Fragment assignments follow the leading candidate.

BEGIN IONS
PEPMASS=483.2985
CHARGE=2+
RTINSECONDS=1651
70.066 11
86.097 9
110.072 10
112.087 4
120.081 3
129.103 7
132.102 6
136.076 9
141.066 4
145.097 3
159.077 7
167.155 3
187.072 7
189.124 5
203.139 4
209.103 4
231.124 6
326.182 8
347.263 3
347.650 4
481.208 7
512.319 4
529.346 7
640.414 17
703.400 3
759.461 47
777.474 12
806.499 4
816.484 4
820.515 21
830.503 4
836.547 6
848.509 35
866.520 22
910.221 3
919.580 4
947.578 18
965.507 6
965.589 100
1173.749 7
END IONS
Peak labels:
965.589,p+
759.461,b6-H2O+
848.509,b7+
820.515,a7+
640.414,b5+
777.474,b6+
110.072,imm. H
86.097,imm. L/I
326.182,y3+
836.547,y7+
189.124,y2+
830.503,b7-H2O+
112.087,imm. R-NH3
512.319,b4+
Proposed sequence: ERLIKHAV (70%) / ERILKHGI (25%)
The evidence is split between these peptides.
Neutral mass: 964.582 Da

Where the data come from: Species sampled: Homo sapiens. The workflow contained no protease digestion step. Source instrument: orbitrap.